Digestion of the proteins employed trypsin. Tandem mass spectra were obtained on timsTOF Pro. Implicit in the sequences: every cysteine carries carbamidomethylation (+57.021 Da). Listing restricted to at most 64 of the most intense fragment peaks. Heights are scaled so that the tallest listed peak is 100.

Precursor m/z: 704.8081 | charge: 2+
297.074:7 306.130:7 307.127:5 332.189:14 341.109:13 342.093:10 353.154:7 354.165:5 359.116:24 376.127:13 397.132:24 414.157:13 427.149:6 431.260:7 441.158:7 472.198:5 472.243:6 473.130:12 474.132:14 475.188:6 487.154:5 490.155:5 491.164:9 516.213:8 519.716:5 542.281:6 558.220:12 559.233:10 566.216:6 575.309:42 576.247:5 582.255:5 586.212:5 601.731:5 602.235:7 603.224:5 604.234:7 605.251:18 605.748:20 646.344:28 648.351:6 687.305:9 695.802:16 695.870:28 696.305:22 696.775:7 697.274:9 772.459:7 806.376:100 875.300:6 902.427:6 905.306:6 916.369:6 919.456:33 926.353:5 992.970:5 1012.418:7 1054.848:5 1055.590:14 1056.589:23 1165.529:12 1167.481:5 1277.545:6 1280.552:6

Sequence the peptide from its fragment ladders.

The neutral mass calculated from the precursor m/z 704.8081 and charge 2+ is 1407.602 Da.

y series, read from the C-terminus, beginning at water plus a proton (19.018):
y 332.189: +313.171 = residues not identified by this step
y 431.260: +99.071 = V
y 575.309: +144.049 = tentatively G + S, order unknown
y 646.344: +71.035 = A
y 806.376: +160.032 = C(+57.02)
y 919.456: +113.080 = L/I
y 1165.529: +246.073 = tentatively D + M, order unknown
y 1280.552: +115.023 = D
What remains between the final y ion and the whole peptide (MH+)? 128.06 = Q

Beginning at a proton (1.007), read the b ions from the N-terminus:
b 359.116: +358.109 = residues not identified by this step
b 490.155: +131.039 = M

Given the precursor mass, the b ion at 359.116 and the y ion at 1165.529 break bonds that are 115.03 apart: D

These singly charged ions give only part of the sequence: QDDMLCA[144.049 Da]V[313.171 Da]. L is written for L/I.

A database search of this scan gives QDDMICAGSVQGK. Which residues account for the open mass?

144.049 Da is GS, whose residues add up to 144.053.
313.171 Da is QGK, whose residues add up to 313.175.
The whole peptide comes to 1407.612 Da, against 1407.602 measured.

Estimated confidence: confident
Peaks accounted for: 332.19 y3; 341.11 b3-H2O; 342.09 b3-NH3; 359.12 b3; 376.13 CAGS internal; 431.26 y4; 473.13 b4-NH3; 490.16 b4; 575.31 y6; 586.21 b5-NH3; 646.34 y7; 695.80 precursor-H2O++; 696.31 precursor-H2O++ isotope; 806.38 y8; 902.43 y9-NH3; 919.46 y9; 1165.53 y11; 1280.55 y12